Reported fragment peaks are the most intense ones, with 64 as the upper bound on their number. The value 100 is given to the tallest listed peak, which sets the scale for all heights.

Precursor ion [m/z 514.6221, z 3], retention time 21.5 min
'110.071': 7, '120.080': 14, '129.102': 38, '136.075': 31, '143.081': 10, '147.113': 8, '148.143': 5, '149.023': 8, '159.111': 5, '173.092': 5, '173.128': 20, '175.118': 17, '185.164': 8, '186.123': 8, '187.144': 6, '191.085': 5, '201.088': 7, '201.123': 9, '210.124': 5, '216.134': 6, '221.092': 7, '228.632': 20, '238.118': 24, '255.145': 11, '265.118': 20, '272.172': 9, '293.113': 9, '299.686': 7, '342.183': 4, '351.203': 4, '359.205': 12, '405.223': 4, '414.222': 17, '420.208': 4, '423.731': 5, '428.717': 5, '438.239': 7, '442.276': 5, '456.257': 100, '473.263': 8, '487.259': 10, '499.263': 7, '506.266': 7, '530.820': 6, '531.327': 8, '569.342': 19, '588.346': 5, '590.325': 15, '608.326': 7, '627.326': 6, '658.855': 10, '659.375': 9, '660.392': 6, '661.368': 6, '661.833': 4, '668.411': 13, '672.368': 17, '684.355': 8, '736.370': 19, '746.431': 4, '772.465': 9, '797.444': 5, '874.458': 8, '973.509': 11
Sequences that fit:
1) GKKTQMAEVLPSPR (98%)
Mods: none; Molecular formula: C66H116N20O20S; Bonds covered: 8 of 13; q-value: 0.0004; Taxon: Homo sapiens; Residues whose order the peaks leave open: G1-K2, K3-A7
Ions assigned: 175.118 is y1 | 272.172 is y2 | 359.205 is y3 | 456.257 is y4 | 228.632 is y4^2 | 569.342 is y5 | 668.411 is y6 | 797.444 is y7 | 186.123 is b2 | 874.458 is b8 | 973.509 is b9 | 487.259 is b9^2 | 255.145 is y2-NH3 | 342.183 is y3-NH3 | 438.239 is y4-H2O | 428.717 is b8-H2O^2 | 627.326 is b12-NH3^2

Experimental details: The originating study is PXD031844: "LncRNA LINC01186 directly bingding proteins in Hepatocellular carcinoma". The analysed material came from Homo sapiens. The sample: strain: HepG2; material: cell lysate; extract: RNA pulldown, in-gel tryptic digest. Digestion was done with trypsin. Measured on Orbitrap Fusion (HCD).